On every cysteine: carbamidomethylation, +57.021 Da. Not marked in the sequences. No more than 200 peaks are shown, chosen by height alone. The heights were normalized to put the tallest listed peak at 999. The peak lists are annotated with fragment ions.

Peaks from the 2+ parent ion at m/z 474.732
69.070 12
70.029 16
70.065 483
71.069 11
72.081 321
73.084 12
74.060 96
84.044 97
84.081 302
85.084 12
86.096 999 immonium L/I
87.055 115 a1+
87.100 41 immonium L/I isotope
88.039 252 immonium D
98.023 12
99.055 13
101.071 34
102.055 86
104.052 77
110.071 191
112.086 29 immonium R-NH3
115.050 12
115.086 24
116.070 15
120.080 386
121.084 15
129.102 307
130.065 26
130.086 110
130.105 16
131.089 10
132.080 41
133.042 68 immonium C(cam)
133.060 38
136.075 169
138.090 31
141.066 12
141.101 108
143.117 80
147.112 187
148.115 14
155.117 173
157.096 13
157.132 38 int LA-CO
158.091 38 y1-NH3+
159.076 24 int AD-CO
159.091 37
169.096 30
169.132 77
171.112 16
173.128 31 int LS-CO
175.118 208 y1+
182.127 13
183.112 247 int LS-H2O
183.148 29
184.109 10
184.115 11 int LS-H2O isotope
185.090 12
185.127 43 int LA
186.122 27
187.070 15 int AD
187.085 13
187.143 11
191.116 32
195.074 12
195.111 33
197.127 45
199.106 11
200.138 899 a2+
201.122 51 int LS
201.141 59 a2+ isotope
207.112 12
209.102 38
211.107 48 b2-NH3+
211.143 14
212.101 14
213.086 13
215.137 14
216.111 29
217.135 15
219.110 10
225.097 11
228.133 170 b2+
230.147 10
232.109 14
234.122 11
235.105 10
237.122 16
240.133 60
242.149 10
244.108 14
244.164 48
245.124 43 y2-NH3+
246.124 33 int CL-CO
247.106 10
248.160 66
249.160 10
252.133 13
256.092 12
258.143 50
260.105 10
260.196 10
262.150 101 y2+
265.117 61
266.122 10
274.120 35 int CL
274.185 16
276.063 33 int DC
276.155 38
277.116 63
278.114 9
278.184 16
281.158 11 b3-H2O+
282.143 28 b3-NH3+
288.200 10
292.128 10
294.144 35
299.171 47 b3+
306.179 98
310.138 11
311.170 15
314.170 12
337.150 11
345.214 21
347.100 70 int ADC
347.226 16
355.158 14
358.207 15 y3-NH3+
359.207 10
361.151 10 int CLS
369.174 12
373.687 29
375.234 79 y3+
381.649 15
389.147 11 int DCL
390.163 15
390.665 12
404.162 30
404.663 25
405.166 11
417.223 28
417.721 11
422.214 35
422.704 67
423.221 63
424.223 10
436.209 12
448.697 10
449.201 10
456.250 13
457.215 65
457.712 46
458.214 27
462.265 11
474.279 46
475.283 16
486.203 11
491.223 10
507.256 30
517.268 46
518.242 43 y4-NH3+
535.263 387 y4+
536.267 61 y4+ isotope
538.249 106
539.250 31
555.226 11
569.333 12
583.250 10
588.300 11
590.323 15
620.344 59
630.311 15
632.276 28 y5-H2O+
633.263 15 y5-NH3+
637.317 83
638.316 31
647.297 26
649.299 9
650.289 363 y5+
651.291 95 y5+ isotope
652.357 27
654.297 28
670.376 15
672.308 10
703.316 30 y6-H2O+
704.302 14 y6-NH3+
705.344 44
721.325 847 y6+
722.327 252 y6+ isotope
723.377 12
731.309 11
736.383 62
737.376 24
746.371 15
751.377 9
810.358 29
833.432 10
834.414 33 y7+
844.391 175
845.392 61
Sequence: NLADCLSR
Match probability: 0.99
PTMs: only the fixed ones
Formula: C37H65N13O14S
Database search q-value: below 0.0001
Neutral mass: 947.449 Da
Residues the ladder does not order: none

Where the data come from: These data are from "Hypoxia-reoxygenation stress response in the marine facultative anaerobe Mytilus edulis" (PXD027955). The sample originates from Mytilus edulis. The sample: material: digestive gland mitochondria; extract: phosphoprotein enrichment; treatment: hypoxia-reoxygenation (10 min anoxia, 15 min reoxygenation). Peptides were generated by digestion with trypsin. For these measurements the instrument was Q Exactive.